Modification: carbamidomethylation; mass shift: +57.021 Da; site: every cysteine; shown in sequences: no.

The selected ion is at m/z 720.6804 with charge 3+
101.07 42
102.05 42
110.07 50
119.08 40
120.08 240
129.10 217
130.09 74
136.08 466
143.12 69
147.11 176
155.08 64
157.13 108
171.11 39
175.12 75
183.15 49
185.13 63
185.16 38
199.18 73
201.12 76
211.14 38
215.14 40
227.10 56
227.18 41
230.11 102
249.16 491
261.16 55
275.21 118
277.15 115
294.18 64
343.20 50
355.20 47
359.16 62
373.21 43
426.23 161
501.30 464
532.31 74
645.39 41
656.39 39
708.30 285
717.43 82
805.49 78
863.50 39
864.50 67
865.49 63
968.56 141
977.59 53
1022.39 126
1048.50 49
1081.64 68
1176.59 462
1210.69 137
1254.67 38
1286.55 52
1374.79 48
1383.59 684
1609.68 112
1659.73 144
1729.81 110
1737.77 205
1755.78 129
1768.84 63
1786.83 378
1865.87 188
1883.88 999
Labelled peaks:
* 147.11 = y1
* 275.21 = y2
* 501.30 = y4
* 1729.81 = y16
* 1786.83 = y17
* 1883.88 = y18
* 277.15 = b2
* 1022.39 = b9
* 1659.73 = b16
* 129.10 = y1-H2O
* 130.09 = y1-NH3
* 1768.84 = y17-H2O
* 1865.87 = y18-H2O
* 249.16 = a2
* 143.12 = int. LG-CO
* 155.08 = int. PG
* 157.13 = int. LA-CO
* 171.11 = int. LG
* 183.15 = int. PL-CO
* 185.13 = int. LA
* 211.14 = int. PL
* 227.10 = int. PE
* 355.20 = int. PEK
* 102.05 = E immonium
* 120.08 = F immonium
* 136.08 = Y immonium
Peptide call: LYPGGSFFDPLGLAADPEKK with a calcium ion in place of two protons (+37.947 Da); the site is not settled
Match confidence: 35%
Not ruled out: anything else, probability 65%
Precursor neutral mass: 2159.019 Da

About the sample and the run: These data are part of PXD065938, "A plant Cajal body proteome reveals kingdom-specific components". This sample is of Nicotiana benthamiana origin. Sample details: material: leaf nuclear fractions and isolated Cajal bodies; extract: fluorescence-activated sorted nuclei and particles, crosslink reversed; method: label-free, Orbitrap Exploris 480, top20 HCD; pooled peak list. The enzyme used for digestion was trypsin. Where isotope peaks gave a fragment's charge, it was converted to its singly charged m/z.